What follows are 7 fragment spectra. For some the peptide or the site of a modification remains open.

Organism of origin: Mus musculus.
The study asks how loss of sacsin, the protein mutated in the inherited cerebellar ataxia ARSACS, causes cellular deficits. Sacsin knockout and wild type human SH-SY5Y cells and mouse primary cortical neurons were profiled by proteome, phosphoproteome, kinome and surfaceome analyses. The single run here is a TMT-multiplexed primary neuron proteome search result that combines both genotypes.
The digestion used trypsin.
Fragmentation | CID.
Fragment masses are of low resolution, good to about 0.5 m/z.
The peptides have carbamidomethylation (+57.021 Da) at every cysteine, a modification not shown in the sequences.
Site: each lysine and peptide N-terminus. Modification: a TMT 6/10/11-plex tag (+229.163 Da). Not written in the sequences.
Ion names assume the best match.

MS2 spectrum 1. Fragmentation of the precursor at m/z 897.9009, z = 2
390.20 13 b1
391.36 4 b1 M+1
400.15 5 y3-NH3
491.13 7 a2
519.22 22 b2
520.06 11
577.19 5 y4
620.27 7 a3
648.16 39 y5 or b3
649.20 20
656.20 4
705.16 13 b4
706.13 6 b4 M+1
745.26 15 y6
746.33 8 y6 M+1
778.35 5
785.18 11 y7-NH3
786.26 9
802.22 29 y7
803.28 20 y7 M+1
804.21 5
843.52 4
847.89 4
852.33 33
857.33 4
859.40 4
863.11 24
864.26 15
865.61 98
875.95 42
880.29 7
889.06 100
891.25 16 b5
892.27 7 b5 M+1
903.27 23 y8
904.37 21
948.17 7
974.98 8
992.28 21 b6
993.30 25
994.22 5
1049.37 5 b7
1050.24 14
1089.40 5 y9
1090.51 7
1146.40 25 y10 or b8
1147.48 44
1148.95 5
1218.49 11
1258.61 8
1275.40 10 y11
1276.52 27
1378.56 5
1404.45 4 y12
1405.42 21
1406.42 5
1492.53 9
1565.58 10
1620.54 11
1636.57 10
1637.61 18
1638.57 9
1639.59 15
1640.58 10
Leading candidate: CEEGWTGPACNQR at M+1 - 0.85 or CEEGWTGPACN[Deamidated]QR - 0.10
Molecular formula: C70[13C]4H113N22[15N]O25S2
Bonds covered: 7 of 12
Protein's organism: Mus musculus
Neutral mass: 1793.787 Da (M+1 peak)

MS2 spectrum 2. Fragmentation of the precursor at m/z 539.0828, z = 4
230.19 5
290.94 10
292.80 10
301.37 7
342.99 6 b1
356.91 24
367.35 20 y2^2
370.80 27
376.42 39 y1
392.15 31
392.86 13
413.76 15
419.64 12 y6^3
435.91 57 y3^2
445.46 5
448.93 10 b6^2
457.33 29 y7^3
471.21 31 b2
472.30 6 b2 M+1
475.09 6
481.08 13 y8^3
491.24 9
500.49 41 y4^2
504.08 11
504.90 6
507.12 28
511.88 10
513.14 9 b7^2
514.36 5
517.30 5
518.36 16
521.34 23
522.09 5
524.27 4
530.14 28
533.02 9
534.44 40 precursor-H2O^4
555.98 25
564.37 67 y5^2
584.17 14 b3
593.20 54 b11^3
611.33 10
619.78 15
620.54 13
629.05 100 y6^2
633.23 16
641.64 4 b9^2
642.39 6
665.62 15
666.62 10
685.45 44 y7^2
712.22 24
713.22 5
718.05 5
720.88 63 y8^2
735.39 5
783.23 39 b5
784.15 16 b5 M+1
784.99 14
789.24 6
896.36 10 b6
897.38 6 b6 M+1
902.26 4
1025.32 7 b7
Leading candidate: LQLQALEQEHKK at M+1 - 0.99
Molecular formula: C88[13C]12H169N22[15N]3O26
Bonds covered: 11 of 11
Protein's organism: Mus musculus
Neutral mass: 2152.302 Da (M+1 peak)

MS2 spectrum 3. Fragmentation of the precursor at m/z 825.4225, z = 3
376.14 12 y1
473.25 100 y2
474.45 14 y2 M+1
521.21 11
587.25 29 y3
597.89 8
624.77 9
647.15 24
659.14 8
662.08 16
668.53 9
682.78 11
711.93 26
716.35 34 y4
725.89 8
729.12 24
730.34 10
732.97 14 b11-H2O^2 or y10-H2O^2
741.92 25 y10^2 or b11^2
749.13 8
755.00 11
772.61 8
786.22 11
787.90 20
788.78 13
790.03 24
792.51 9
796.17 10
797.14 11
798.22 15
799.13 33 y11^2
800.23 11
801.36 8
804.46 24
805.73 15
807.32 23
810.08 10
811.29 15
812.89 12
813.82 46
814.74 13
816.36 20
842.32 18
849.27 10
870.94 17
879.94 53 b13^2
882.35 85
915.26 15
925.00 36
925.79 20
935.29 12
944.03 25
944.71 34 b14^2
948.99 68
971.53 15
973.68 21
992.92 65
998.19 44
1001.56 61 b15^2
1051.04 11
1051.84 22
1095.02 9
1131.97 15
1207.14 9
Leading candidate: GITW[Trp->Kynurenin]GEDTLM[Oxidation]EYLENPK - 0.30
Neutral mass: 2473.246 Da

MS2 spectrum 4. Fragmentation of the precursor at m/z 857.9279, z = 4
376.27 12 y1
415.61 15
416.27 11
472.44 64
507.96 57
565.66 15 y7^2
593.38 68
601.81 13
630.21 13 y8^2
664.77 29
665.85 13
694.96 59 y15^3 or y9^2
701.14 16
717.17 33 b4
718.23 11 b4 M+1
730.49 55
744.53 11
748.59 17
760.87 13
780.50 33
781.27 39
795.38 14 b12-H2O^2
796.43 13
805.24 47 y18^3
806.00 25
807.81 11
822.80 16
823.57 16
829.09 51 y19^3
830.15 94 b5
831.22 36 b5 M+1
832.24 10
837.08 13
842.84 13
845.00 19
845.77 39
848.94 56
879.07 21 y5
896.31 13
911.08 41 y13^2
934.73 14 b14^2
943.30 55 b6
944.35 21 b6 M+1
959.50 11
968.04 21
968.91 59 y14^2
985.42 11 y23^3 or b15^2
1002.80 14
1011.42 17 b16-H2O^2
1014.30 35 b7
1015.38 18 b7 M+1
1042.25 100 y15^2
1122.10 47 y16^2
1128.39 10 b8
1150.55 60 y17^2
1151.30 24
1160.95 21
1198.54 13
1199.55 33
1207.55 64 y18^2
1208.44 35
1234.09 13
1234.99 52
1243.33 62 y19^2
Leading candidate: MLDQLLANGCFDIFTAEENHPFCVK at M+1 - 0.95
Molecular formula: C147[13C]8H237N35[15N]2O44S3
Bonds covered: 14 of 24
Protein's organism: Mus musculus
Neutral mass: 3427.682 Da (M+1 peak)

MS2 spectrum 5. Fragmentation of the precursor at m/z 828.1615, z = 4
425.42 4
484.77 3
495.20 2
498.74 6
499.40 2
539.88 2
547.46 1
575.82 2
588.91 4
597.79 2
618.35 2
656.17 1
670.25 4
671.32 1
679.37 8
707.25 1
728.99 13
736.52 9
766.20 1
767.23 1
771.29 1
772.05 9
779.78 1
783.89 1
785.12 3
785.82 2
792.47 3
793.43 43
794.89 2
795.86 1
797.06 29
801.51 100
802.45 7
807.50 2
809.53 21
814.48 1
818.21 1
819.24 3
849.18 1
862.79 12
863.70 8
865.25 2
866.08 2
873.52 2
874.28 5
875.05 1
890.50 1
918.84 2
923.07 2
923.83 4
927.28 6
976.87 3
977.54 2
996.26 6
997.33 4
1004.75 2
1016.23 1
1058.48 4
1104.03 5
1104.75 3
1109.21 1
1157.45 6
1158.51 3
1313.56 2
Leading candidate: no confident match
Neutral mass: 3308.617 Da

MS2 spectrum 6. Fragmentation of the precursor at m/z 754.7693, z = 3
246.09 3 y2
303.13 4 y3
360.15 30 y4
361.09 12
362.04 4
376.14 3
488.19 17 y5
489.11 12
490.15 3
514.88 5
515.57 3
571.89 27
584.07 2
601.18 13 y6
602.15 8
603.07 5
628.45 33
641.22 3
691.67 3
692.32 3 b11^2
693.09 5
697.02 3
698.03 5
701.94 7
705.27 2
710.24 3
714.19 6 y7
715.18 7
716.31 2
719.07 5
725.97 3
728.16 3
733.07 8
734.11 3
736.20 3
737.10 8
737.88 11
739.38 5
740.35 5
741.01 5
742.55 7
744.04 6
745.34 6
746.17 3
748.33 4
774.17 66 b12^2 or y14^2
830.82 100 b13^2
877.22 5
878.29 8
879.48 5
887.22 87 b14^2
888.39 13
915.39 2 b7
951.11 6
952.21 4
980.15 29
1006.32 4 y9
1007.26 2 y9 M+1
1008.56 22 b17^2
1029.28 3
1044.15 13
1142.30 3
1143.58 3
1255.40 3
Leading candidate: LADLASDLLLQ[Deamidated]YLLQGGAR at M+2 - 0.85
Molecular formula: C99[13C]4H171N24[15N]O31
Bonds covered: 9 of 18
Protein's organism: Mus musculus
Neutral mass: 2261.286 Da (M+2 peak)

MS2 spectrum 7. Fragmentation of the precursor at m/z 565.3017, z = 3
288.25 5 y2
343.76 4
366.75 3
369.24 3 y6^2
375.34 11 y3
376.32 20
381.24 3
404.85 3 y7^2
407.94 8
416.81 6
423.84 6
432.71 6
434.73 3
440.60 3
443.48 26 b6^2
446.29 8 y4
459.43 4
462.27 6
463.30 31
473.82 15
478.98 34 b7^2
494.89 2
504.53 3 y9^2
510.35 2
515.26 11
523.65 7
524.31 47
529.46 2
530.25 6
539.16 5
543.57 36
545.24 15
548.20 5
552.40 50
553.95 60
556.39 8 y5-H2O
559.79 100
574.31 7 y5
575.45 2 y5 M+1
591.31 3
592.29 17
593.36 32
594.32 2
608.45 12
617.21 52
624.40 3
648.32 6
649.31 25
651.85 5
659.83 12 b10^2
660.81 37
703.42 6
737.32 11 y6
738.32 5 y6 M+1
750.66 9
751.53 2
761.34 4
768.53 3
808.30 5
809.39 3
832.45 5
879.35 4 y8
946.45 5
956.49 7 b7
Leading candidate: AQQEQAAYQASLR at M+1 - 0.98
Molecular formula: C69[13C]4H118N21[15N]O24
Bonds covered: 8 of 12
Protein's organism: Mus musculus
Neutral mass: 1692.883 Da (M+1 peak)